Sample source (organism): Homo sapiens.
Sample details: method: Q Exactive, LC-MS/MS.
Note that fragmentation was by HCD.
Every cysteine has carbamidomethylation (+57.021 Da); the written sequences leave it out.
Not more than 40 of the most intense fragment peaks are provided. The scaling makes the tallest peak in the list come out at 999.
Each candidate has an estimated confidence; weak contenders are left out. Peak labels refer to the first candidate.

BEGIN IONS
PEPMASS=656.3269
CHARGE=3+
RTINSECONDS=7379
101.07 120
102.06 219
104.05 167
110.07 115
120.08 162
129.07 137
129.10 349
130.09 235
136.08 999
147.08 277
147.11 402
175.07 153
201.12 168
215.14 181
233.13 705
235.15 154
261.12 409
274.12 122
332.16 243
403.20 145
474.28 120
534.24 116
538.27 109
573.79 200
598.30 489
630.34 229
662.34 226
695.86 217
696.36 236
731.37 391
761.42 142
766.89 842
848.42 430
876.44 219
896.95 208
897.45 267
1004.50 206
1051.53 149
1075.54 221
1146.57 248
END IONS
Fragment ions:
| m/z | ion |
|---|---|
| 147.11 | y1 |
| 662.34 | y5 |
| 761.42 | y6 |
| 876.44 | y7 |
| 1004.50 | y8 |
| 1075.54 | y9 |
| 538.27 | y9++ |
| 1146.57 | y10 |
| 573.79 | y10++ |
| 630.34 | y11++ |
| 695.86 | y12++ |
| 731.37 | y13++ |
| 766.89 | y14++ |
| 848.42 | y15++ |
| 896.95 | y16++ |
| 598.30 | y16+++ |
| 175.07 | b2 |
| 129.10 | y1-H2O |
| 130.09 | y1-NH3 |
| 147.08 | a2 |
| 233.13 | internal PY-CO |
| 261.12 | internal PY |
| 274.12 | internal AAM |
| 332.16 | internal PYA |
| 403.20 | internal PYAA |
| 534.24 | internal PYAAM |
| 101.07 | Q immonium |
| 104.05 | M immonium |
| 136.08 | Y immonium |
| 696.36 | y12++ isotope |
| 897.45 | y16++ isotope |
Assignment: SSPYAAMLAAQDVAQRCK (very high)
Theoretical neutral mass: 1965.9401 Da
Precursor mass error: +9.6 ppm
Matched intensity: 87%
From protein: Small ribosomal subunit protein uS11 (RPS14, P62263)
Order not fixed by the main ion series: A14-C17